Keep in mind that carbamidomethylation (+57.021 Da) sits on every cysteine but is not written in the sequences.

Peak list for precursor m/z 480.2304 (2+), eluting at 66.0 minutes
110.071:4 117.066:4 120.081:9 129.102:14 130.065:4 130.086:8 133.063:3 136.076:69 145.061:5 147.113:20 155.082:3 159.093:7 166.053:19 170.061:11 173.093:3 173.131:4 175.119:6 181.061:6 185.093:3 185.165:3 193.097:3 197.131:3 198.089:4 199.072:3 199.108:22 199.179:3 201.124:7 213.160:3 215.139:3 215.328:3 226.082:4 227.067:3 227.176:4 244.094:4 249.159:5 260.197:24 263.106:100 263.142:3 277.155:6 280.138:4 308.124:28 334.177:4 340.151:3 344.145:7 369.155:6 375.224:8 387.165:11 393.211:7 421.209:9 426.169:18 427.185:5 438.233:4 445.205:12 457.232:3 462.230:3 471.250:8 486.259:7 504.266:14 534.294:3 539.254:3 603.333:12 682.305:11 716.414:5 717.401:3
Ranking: {"SGYLLYPM(ox)": "95%"}
Mods: oxidation on M8
Calculated monoisotopic mass: 958.4470 Da
Error: -0.8 ppm
Matched intensity: 50%
Bond coverage: 6 of 7
From protein: Collagen alpha-1(VIII) chain (COL8A1, P27658)
Location: 737-744
Taxon: Homo sapiens
Measured neutral mass: 958.446 Da
Order not fixed by the main ion series: S1-G2
Annotation:
ion	m/z
y1	166.053
y2	263.106
y3	426.169
y4	539.254
b2	145.061
b3	308.124
b4	421.209
b5	534.294
y2-CH4SO	199.108
a2	117.066
a4	393.211
LL-CO internal	199.179
LL internal	227.176
YL-CO internal	249.159
YL internal	277.155
GYL internal	334.177
Imm-Y	136.076

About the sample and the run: Organism of origin: Homo sapiens. Conditions of this sample: material: laser-microdissected kidney biopsy tissue (FFPE); clinical group: idiopathic nephrotic syndrome. The digestion used trypsin. Mass spectrometer Orbitrap Exploris 480, fragmentation HCD.